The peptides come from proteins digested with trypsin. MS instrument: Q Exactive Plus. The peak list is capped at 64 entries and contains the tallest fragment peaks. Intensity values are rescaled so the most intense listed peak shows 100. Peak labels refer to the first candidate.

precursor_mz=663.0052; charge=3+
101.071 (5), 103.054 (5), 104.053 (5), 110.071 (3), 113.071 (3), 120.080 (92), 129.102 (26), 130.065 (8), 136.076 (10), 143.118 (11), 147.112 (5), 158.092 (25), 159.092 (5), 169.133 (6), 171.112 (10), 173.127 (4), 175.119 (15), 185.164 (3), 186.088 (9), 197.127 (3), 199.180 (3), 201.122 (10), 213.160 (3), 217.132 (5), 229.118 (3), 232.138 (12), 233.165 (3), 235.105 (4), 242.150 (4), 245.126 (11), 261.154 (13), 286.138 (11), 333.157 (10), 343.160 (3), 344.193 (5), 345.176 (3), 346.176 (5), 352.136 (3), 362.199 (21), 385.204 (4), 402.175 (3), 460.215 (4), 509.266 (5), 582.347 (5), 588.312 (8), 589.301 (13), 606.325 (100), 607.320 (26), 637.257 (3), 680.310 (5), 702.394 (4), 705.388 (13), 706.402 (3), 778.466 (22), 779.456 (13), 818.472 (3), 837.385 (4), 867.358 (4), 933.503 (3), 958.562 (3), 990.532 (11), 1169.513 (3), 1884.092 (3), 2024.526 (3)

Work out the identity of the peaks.
y1	147.112
y2	261.154
y3	362.199
y4	509.266
y5	606.325
y6	705.388
y7	818.472
y8	933.503
y9	990.532
b2	186.088
b3	333.157
b6	680.310
b11	1169.513
y1-H2O	129.102
y3-H2O	344.193
y3-NH3	345.176
y5-H2O	588.312
y5-NH3	589.301
b4-H2O	402.175
b8-NH3	867.358
a2	158.092
int GL-CO	143.118
int VP-CO	169.133
int GL	171.112
int SL-CO	173.127
int LV-CO	185.164
int VP	197.127
int SL	201.122
int LV	213.160
int PF-CO	217.132
int DL	229.118
int FS	235.105
int PF	245.126
int LGD	286.138
int GLGD	343.160
int PFT	346.176
int GDLV	385.204
int PFTN	460.215
imm. M	104.053
imm. F	120.080

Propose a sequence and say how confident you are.
NAFSLM[+15.9949]FGLGDLVPFTNK [almost certain]